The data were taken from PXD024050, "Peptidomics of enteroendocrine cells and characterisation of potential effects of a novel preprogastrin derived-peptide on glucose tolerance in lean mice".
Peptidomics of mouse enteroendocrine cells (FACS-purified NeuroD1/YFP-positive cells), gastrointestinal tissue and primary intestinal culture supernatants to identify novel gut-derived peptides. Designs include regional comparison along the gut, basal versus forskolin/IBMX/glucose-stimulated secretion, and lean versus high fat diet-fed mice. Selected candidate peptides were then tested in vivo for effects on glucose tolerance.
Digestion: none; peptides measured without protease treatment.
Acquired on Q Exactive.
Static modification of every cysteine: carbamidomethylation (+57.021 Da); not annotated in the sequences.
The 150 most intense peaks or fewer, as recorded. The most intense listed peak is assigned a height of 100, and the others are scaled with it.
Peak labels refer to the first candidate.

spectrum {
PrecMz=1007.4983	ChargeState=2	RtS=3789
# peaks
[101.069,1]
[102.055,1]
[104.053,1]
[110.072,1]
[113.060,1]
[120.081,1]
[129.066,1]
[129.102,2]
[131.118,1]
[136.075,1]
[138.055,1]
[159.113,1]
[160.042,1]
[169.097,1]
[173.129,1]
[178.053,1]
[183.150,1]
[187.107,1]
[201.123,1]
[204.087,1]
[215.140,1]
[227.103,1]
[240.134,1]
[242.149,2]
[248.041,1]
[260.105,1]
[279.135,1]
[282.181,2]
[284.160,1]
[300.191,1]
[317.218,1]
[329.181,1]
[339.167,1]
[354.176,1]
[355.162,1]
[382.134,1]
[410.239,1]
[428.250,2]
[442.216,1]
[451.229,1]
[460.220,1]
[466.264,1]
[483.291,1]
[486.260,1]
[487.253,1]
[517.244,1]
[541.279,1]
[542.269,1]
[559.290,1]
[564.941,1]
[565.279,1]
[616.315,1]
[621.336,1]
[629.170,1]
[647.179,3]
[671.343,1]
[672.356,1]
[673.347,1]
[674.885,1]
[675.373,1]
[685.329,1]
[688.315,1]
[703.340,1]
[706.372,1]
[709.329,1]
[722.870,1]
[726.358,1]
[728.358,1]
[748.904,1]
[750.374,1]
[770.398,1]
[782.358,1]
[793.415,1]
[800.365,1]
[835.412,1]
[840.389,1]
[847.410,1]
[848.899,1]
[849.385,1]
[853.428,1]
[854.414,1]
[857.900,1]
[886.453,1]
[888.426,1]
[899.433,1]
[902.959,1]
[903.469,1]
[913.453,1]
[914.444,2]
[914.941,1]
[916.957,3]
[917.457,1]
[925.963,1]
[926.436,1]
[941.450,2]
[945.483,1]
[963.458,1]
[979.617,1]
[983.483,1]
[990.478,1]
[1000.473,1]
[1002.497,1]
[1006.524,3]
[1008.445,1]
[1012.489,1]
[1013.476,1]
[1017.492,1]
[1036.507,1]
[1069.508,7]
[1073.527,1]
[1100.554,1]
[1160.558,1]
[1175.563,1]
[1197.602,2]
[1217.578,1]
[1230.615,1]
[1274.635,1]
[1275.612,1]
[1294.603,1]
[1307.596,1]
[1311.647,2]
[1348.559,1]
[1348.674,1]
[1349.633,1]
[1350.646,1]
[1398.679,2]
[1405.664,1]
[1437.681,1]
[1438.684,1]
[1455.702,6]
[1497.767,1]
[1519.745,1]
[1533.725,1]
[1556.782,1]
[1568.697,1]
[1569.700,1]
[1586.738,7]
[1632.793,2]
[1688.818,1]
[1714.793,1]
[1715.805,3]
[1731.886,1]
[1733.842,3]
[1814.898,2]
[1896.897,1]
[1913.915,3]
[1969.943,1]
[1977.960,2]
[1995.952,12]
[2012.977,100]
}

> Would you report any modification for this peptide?
None.

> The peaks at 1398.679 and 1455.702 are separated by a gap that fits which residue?
Measured gap 57.023 versus residue mass 57.021: a match to glycine (G).

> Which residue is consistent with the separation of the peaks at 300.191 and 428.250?
The distance between the peaks is 128.059, which fits the residue mass of glutamine (Q), 128.059.

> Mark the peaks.
726.358 y6, 854.414 y7 +Q, 941.450 y8 +S, 1012.489 y9 +A, 1069.508 y10 +G, 1197.602 y11 +K, 1311.647 y12 +N, 1398.679 y13 +S, 1455.702 y14 +G, 728.358 y14^2, 1586.738 y15 +M, 1714.793 y16 +Q, 857.900 y16^2, 914.444 y17^2 +L, 187.107 b2 +VS, 300.191 b3 +L, 428.250 b4 +Q, 559.290 b5 +M, 616.315 b6 +G, 703.340 b7 +S, 945.483 b9 +NK, 1002.497 b10 +G, 722.870 b14^2, 1632.793 b16 +GM, 1733.842 b17 +T, 916.957 b18^2 +V, 709.329 y6-17, 1437.681 y14-18, 848.899 y16-18^2, 849.385 y16-17^2, 1896.897 y18-18, 169.097 b2-18, 282.181 b3-18, 410.239 b4-18, 541.279 b5-18, 542.269 b5-17, 685.329 b7-18, 800.365 b8-17, 1814.898 b18-18, 159.113 a2, 329.181 int. SLQ, 460.220 int. SLQM, 101.069 imm(Q), 104.053 imm(M), 136.075 imm(Y), 914.941 y17^2+i, 917.457 b18^2+i, 1438.684 y14-18+i

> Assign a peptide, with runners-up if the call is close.
VSLQMGSNKGASQRGMTVY
Match confidence: firm

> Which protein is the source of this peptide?
Calponin-1 (Cnn1, Q08091), residues 243 to 261.

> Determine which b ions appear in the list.
b2, b3, b4, b5, b6, b7, b9, b10, b14, b16, b17 and b18.

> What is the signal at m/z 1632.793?
The annotation at m/z 1632.793 is b16, which stands for the first 16 residues (VSLQMGSNKGASQRGM), charge 1+.